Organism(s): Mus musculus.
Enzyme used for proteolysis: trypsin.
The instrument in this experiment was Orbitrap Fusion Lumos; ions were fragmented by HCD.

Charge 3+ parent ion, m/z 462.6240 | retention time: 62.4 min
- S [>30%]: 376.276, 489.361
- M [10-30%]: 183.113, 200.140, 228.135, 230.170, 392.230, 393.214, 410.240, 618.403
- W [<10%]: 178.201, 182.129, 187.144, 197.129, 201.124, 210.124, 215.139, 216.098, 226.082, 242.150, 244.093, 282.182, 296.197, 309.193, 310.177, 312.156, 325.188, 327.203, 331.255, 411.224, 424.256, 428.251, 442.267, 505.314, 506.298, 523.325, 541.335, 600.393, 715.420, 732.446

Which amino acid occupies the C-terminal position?
K, lysine.

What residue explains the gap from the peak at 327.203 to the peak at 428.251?
The residue mass of threonine (T) is 101.048, which matches the gap of 101.048.

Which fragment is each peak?
  376.28 y1 +K[TMT6plex]
  489.36 y2 +L
  618.40 y3 +E
  732.45 y4 +N
  228.14 b2 +QV
  327.20 b3 +V
  428.25 b4 +T
  541.34 b5 +L
  600.39 y3-H2O
  715.42 y4-NH3
  210.12 b2-H2O
  309.19 b3-H2O
  310.18 b3-NH3
  410.24 b4-H2O
  411.22 b4-NH3
  523.33 b5-H2O
  200.14 a2
  183.11 int. VT-H2O
  187.14 int. TL-CO
  197.13 int. TL-H2O
  201.12 int. VT
  215.14 int. TL
  216.10 int. NE-CO
  226.08 int. NE-H2O
  244.09 int. NE
  442.27 int. TLLN
  230.17 whole tag

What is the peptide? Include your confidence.
  QVVTLLNELK[TMT6plex] | 0.99

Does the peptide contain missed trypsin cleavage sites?
None.

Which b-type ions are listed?
b2, b3, b4 and b5.

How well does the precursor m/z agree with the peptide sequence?
m/z (calc) = 462.6237; error = +0.7 ppm.

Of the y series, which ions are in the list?
y1, y2, y3 and y4.